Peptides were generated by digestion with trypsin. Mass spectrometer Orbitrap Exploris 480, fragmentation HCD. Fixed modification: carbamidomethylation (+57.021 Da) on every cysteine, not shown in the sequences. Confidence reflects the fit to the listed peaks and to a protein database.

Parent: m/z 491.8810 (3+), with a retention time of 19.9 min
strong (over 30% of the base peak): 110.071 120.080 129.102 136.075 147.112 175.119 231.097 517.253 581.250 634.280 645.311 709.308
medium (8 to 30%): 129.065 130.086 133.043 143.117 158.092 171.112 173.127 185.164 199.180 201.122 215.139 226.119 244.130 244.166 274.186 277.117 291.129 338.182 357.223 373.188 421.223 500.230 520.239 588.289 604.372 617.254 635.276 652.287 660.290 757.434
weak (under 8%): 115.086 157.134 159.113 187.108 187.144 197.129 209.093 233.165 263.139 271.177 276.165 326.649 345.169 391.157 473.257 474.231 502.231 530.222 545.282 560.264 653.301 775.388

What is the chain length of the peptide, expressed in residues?
Its length is 12 residues.

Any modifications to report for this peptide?
Yes, report oxidation on M10.

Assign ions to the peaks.
645.311: y6-CH4SO | 175.119: y1 | 517.253: y4-CH4SO | 581.250: y4 | 120.080: imm F | 709.308: y6 | 634.280: b5 | 588.289: y5-CH4SO | 617.254: b5-NH3 | 652.287: y5 | 133.043: imm C(cam) | 421.223: y3 | 274.186: y2 | 291.129: y4(2+) | 226.119: b2-H2O | 357.223: y3-CH4SO | 244.130: b2 | 520.239: b4 | 158.092: y1-NH3 | 373.188: b3-H2O | 391.157: int(FEN) | 502.231: b4-H2O | 326.649: y5(2+)

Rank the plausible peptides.
DKFENMGACM[+15.9949]VR 99%

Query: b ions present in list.
b2, b4 and b5.

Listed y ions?
y1, y2, y3, y4, y5 and y6.

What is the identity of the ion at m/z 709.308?
Identity of m/z 709.308: y6 - the last 6 residues (GACMVR), charge 1+.